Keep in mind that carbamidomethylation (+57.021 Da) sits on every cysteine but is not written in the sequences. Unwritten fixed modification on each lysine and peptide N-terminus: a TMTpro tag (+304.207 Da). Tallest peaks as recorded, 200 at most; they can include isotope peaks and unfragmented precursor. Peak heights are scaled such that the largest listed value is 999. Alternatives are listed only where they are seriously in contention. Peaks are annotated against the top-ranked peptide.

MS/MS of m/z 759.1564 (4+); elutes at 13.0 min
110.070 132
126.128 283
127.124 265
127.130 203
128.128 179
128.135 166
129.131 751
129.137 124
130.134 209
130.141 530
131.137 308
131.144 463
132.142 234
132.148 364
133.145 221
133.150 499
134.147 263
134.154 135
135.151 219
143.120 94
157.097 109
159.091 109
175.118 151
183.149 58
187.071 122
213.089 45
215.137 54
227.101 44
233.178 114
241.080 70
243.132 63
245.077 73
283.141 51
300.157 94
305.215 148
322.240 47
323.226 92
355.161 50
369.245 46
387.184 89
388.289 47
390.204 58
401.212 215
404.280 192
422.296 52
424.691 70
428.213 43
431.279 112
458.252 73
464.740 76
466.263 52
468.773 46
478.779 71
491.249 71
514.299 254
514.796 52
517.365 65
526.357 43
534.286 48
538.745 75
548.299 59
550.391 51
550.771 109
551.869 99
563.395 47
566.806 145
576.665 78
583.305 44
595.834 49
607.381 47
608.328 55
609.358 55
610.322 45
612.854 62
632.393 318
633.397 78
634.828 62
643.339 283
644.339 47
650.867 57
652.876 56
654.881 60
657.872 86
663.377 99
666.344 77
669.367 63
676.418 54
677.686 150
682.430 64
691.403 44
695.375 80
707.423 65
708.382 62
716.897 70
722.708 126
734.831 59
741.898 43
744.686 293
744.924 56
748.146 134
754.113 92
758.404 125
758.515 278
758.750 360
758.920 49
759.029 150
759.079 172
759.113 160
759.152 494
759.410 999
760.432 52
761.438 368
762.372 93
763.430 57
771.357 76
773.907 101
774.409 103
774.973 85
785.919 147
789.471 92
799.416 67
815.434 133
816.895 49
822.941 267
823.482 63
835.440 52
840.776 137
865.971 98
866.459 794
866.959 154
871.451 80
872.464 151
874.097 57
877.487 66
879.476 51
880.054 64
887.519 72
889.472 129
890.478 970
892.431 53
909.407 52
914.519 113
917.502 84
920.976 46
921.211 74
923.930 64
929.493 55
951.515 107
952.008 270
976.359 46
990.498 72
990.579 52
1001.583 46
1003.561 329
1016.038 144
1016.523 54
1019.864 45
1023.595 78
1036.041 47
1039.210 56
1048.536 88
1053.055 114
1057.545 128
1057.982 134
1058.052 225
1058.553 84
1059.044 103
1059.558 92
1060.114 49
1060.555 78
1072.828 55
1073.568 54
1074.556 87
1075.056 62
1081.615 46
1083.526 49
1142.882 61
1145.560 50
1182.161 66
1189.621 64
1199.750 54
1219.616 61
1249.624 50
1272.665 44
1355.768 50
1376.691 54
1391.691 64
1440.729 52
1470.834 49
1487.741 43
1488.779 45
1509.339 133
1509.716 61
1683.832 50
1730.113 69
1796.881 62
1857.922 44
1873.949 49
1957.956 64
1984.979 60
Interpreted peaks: reporter ion 126.128 | reporter ion 127.124 | reporter ion 127.130 | reporter ion 128.128 | reporter ion 128.135 | reporter ion 129.131 | reporter ion 129.137 | reporter ion 130.134 | reporter ion 130.141 | reporter ion 131.137 | reporter ion 131.144 | reporter ion 132.142 | reporter ion 132.148 | reporter ion 133.145 | reporter ion 133.150 | reporter ion 134.147 | reporter ion 134.154 | reporter ion 135.151 | y1 175.118 | internal LEG 300.157 | cleaved tag 305.215 | internal EGIS 387.184 | y3 401.212 | b1 404.280 | y4 514.299 | b2 517.365 | y7 2+ 595.834 | b3 632.393 | b3 13C 633.397 | y5 643.339 | y5 13C 644.339 | y15 3+ 677.686 | y9-NH3 2+ 708.382 | y9 2+ 716.897 | parent 4+ 759.152 | parent 4+ 13C 759.410 | b4 761.438 | y11 2+ 822.941 | y12 2+ 866.459 | y12 2+ 13C 866.959 | b5-H2O 872.464 | internal PDELK 887.519 | b5 890.478 | y14 2+ 951.515 | b6 1003.561 | y15 2+ 1016.038 | b8 1189.621
Top hit: VLDEELEGISPDELKDELPER
Confidence: high, 98%
Monoisotopic mass: 3032.6051 Da | Bonds covered: 16 of 20 | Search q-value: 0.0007 | Protein: Glia maturation factor beta (GMFB, P60983) | Location: 44-64 | Species: Homo sapiens | Residues the ladder does not order: P11-D12, E13-L14, K15-D16, P19-E20

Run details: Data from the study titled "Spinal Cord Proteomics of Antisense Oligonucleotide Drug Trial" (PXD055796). The biological source of the sample is Homo sapiens. The sample: run type: fraction series; material: spinal cord tissue; extract: high-pH reversed-phase peptide fraction; fraction: 43. Proteins were subjected to digestion with trypsin. For these measurements the instrument was Orbitrap Astral and fragmentation was done by HCD.